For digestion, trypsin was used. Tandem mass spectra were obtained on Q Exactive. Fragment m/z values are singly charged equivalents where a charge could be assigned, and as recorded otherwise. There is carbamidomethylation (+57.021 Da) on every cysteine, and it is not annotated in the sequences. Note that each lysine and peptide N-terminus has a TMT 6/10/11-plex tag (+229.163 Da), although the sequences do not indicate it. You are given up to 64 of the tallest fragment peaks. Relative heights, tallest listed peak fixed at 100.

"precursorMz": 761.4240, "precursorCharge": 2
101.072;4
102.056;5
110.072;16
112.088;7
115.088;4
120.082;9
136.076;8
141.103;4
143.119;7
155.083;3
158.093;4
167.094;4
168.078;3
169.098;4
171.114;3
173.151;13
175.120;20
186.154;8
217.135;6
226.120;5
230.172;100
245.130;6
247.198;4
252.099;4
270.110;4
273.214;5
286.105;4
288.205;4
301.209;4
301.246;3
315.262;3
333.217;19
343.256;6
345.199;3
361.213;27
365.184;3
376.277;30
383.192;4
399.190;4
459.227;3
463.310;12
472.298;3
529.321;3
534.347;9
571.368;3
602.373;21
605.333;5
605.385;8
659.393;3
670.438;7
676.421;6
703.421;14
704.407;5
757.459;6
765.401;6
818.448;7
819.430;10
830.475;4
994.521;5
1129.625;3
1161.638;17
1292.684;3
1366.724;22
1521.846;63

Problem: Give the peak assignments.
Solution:
102.056	immonium E
120.082	immonium F
230.172	whole tag
333.217	a1
361.213	b1
376.277	y1
459.227	int(PFVD)
602.373	y3
605.333	b3
703.421	y4
704.407	b4
818.448	y5
819.430	b5
1161.638	y8
1521.846	prec

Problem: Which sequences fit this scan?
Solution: {"MPFVDTPEK": "99%"}

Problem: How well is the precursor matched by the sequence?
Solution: The m/z should be 761.4230 in theory, so the error is +1.3 ppm.

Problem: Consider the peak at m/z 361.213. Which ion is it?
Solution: The peak at m/z 361.213 belongs to b1, i.e. the first residue (M), charge 1+.